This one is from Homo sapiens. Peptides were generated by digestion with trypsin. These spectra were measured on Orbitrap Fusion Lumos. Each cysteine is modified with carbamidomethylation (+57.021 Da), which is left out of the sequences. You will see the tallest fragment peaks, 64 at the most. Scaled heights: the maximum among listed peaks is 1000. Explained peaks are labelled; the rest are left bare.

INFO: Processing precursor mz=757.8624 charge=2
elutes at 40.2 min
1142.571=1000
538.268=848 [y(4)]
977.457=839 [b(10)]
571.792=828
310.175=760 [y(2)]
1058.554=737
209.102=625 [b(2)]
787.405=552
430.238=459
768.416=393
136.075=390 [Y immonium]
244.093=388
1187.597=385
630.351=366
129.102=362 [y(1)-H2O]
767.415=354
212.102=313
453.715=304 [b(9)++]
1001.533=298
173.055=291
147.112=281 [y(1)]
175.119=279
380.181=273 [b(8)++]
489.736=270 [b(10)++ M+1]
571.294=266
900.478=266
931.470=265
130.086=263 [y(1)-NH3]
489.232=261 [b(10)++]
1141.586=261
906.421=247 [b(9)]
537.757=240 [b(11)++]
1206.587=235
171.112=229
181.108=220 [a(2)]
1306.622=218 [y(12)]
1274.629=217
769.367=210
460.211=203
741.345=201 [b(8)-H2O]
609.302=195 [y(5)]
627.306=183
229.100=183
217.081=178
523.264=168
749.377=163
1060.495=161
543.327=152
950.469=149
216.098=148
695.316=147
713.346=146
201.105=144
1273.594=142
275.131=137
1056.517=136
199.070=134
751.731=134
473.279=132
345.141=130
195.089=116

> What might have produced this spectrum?
* HAGGHGIEFAPMYK 99%

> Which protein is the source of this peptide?
Discoidin domain-containing receptor 2 (DDR2, Q16832), residues 106 to 119.

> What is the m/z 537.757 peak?
You are looking at b(11)++ at m/z 537.757, which corresponds to the first 11 residues (HAGGHGIEFAP), charge 2+.